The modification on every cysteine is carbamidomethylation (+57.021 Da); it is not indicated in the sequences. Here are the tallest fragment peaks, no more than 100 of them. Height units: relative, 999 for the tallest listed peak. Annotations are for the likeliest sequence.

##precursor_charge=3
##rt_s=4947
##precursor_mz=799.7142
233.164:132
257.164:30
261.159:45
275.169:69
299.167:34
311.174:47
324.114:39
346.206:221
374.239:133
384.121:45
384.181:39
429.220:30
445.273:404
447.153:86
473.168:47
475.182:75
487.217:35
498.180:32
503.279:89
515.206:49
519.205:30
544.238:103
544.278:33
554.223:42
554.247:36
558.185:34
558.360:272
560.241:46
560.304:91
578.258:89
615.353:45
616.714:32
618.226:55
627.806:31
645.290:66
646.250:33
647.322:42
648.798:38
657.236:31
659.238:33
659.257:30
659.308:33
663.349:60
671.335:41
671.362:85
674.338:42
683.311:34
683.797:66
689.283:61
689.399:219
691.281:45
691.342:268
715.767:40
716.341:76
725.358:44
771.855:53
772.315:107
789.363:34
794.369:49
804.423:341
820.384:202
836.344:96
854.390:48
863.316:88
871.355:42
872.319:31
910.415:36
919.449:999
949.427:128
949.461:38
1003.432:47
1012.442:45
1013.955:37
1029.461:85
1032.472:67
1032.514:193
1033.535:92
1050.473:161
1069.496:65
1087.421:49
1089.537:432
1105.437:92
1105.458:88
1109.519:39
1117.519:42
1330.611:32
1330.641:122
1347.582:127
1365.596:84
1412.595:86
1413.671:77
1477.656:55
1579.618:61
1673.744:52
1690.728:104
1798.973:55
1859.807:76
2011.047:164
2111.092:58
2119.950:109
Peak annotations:
919.449: y8
445.273: y4
804.423: y7
558.360: y5
691.342: b6
346.206: y3
689.399: y6
820.384: b7
1050.473: b9
374.239: b3
233.164: a2
949.427: b8
1347.582: b13-18
2119.950: y20-17
1690.728: b16-18
560.304: b5
503.279: b4
447.153: internal EGME
1365.596: b13
716.341: y14-17^2
475.182: internal LDDM
275.169: y2
1032.472: b9-18
663.349: a6
1003.432: y19-18^2
1012.442: y19^2
261.159: b2
910.415: y17-18^2
299.167: internal VAQ
789.363: y15^2
1330.611: y13-17
Putative peptide: FIIEGMEETGSNGLDDMIVAQK
Certainty: 99%
Alternatives: none close
Elemental formula: C102H165N25O37S2; Calculated monoisotopic mass: 2396.1240 Da; Error: -1.3 ppm; Bond coverage: 16 of 21; Residues the ladder does not order: F1-I2, G10-G13, Q21-K22

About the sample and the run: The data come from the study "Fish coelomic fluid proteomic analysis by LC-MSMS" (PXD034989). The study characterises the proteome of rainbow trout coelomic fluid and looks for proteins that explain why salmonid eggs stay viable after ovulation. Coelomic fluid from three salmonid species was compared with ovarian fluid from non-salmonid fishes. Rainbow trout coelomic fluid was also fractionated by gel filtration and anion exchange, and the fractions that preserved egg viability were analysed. Enzymatic digestion was performed using trypsin. Instrument | timsTOF Pro.